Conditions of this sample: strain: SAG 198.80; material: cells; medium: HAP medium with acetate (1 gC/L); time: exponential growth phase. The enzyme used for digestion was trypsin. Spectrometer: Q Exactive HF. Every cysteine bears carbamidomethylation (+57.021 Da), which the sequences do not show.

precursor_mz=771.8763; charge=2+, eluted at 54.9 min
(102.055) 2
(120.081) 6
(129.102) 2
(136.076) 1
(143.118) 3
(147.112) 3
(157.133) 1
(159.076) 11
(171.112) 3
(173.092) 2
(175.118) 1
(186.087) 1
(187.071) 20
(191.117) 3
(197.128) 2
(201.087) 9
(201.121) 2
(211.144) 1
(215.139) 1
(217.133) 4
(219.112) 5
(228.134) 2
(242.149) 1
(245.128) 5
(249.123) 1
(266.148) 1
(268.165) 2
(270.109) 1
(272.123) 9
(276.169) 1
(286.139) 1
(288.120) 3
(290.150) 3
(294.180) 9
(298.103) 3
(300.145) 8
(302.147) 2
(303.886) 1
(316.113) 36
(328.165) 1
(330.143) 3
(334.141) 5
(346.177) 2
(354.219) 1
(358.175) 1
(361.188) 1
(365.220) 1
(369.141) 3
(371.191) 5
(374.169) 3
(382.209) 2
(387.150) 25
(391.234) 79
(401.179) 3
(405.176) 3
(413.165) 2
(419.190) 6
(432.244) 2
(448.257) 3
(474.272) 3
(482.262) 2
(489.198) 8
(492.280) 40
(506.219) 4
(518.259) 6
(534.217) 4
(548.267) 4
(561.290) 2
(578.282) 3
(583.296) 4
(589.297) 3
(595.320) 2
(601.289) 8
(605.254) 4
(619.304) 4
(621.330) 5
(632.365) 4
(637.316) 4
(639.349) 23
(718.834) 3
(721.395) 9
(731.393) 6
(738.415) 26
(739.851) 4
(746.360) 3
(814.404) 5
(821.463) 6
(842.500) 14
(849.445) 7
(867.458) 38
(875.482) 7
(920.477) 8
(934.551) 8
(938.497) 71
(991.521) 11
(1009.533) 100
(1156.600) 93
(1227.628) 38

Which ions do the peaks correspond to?
147.112 (y1), 294.180 (y2), 391.234 (y3), 492.280 (y4), 639.349 (y5), 738.415 (y6), 867.458 (y7), 938.497 (y8), 1009.533 (y9), 1156.600 (y10), 1227.628 (y11), 187.071 (b2), 316.113 (b3), 387.150 (b4), 534.217 (b5), 605.254 (b6), 129.102 (y1-H2O), 276.169 (y2-H2O), 474.272 (y4-H2O), 721.395 (y6-NH3), 849.445 (y7-H2O), 920.477 (y8-H2O), 991.521 (y9-H2O), 298.103 (b3-H2O), 369.141 (b4-H2O), 159.076 (a2), 288.120 (a3), 506.219 (a5), 173.092 (internal-AE-CO), 191.117 (internal-AF-CO), 201.087 (internal-AE), 217.133 (internal-PF-CO), 219.112 (internal-AF), 245.128 (internal-PF), 249.123 (internal-FT), 272.123 (internal-AEA), 290.150 (internal-AFA), 328.165 (internal-FTP-H2O), 346.177 (internal-FTP), 361.188 (internal-AFAA), 371.191 (internal-AAEV), 419.190 (internal-AEAF), 102.055 (imm E), 120.081 (imm F)

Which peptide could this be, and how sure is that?
DAEAFAAEVFTPFK (confident, 99%)

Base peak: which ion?
Ion: y9. m/z: 1009.533. Corresponds to the last 9 residues (AAEVFTPFK), charge 1+.